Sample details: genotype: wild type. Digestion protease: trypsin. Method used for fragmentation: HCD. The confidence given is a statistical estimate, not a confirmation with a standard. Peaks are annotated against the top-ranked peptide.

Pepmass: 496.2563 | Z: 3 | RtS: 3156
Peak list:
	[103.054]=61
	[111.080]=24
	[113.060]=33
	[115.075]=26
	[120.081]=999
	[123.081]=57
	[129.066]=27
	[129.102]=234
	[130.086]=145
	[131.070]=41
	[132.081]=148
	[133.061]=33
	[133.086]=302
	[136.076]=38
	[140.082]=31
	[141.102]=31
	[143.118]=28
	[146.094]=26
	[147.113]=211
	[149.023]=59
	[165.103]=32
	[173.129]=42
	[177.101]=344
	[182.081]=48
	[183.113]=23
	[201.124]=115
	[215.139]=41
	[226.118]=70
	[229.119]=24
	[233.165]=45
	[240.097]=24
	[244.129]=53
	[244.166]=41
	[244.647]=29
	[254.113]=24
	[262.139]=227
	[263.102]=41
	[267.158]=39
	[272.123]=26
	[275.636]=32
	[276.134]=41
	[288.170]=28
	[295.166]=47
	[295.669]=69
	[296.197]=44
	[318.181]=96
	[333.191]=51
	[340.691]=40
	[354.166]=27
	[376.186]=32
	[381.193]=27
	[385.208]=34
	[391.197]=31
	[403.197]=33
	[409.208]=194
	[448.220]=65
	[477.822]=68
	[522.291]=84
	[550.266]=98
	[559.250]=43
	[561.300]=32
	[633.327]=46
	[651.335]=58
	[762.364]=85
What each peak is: {"y1": 147.113, "y2": 262.139, "y3": 409.208, "y4": 522.291, "y5": 651.335, "b2": 333.191, "b3": 448.220, "b4": 561.300, "y1-H2O": 129.102, "y1-NH3": 130.086, "y2-H2O": 244.129, "y3-H2O": 391.197, "y5-H2O": 633.327, "y6-NH3": 762.364, "y6-H2O++": 381.193, "a1": 177.101, "int. DI-CO": 201.124, "int. DI": 229.119, "int. FD": 263.102, "int. FQ": 276.134, "int. DIF": 376.186, "imm F": 120.081}
Potential peptides:
* [Carbamidomethyl]-FKDIFQEIFDK, 70%
Precursor neutral mass: 1485.747 Da